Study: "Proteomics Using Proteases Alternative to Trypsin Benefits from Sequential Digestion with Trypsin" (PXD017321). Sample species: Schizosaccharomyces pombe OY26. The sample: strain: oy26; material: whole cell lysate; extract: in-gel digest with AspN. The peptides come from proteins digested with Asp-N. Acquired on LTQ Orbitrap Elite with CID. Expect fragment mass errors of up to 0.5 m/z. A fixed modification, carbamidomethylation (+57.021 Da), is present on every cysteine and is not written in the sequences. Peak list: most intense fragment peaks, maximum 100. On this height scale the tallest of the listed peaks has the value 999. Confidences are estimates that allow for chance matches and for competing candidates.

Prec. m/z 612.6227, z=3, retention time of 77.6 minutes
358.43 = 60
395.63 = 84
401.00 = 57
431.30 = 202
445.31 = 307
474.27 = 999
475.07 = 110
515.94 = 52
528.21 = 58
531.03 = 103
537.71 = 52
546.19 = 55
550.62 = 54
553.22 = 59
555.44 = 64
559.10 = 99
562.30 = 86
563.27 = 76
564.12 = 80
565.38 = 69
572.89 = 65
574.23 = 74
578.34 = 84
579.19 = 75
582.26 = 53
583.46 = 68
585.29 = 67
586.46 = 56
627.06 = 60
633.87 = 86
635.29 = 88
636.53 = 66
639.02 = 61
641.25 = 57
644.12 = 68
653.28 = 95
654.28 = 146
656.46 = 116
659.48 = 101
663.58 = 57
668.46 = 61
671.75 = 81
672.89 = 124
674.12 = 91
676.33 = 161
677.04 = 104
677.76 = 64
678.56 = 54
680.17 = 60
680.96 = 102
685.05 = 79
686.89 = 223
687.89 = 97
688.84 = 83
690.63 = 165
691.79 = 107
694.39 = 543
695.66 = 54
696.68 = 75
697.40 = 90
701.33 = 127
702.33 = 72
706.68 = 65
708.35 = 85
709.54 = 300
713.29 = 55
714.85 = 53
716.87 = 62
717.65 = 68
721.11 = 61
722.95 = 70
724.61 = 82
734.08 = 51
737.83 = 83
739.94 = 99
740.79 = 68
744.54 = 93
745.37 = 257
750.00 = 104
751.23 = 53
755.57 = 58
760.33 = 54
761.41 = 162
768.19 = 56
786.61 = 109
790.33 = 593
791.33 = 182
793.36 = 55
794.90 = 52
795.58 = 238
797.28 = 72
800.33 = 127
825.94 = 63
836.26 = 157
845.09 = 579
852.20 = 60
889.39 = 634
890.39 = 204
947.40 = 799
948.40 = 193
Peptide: DACIAKMVPSKPMCVE
Probability correct: 99%
Alternative assignments: none found
Mods: only the fixed ones
Elemental formula: C76H130N20O24S4
Error: +0.7 ppm
Bonds covered: 7 of 15
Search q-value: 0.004
Neutral mass: 1834.846 Da
Annotation: {"635.29": "y_5", "947.40": "y_8 +PSK", "474.27": "y_8++", "653.28": "y_11++ +KMV", "659.48": "b_6", "790.33": "b_7 +M", "889.39": "b_8 +V", "445.31": "b_8++", "795.58": "b_14++", "845.09": "b_15++ +V", "745.37": "y_13++ or y_6-H2O", "791.33": "b_7 isotope", "890.39": "b_8 isotope", "948.40": "y_8 isotope"}